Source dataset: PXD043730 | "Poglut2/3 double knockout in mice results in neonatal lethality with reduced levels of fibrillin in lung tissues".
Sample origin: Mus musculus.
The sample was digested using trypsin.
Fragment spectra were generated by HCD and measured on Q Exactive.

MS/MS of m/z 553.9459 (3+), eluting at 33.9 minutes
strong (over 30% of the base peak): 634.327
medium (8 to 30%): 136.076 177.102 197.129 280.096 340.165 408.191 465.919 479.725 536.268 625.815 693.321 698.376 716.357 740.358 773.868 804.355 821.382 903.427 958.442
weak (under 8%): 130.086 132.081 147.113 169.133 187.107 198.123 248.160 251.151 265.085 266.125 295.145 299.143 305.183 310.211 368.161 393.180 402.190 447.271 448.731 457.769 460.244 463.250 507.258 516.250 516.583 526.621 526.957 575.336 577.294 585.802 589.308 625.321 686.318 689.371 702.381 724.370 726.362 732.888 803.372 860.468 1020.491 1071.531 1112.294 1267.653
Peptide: IC(triox)KPVLHQGEVC(cam)TK
Reliability: 90%
Mods: trioxidation on C2 and carbamidomethylation on C12
Chemical formula: C69H118N20O23S2
Precursor error: +2.3 ppm
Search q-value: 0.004
Protein match: Dickkopf-related protein 2 (Dkk2, Q9QYZ8)
Location: 203-216
Protein's organism: Mus musculus
Precursor neutral mass: 1658.816 Da
Stretches of unproven order: G9-E10
Annotation: 147.113 -> y1; 248.160 -> y2; 408.191 -> y3; 507.258 -> y4; 693.321 -> y6; 821.382 -> y7; 958.442 -> y8; 479.725 -> y8^2; 1071.531 -> y9; 536.268 -> y9^2; 585.802 -> y10^2; 1267.653 -> y11; 634.327 -> y11^2; 698.376 -> y12^2; 465.919 -> y12^3; 773.868 -> y13^2; 516.250 -> y13^3; 265.085 -> b2; 393.180 -> b3; 589.308 -> b5; 702.381 -> b6; 577.294 -> b10^2; 130.086 -> y1-NH3; 803.372 -> y7-H2O; 804.355 -> y7-NH3; 402.190 -> y7-H2O^2; 625.321 -> y11-H2O^2; 625.815 -> y11-NH3^2; 689.371 -> y12-H2O^2; 169.133 -> internal PV-CO; 197.129 -> internal PV; 251.151 -> internal LH; 266.125 -> internal HQ; 280.096 -> internal C(triox)K; 310.211 -> internal PVL; 447.271 -> internal PVLH; 516.583 -> y13^3+i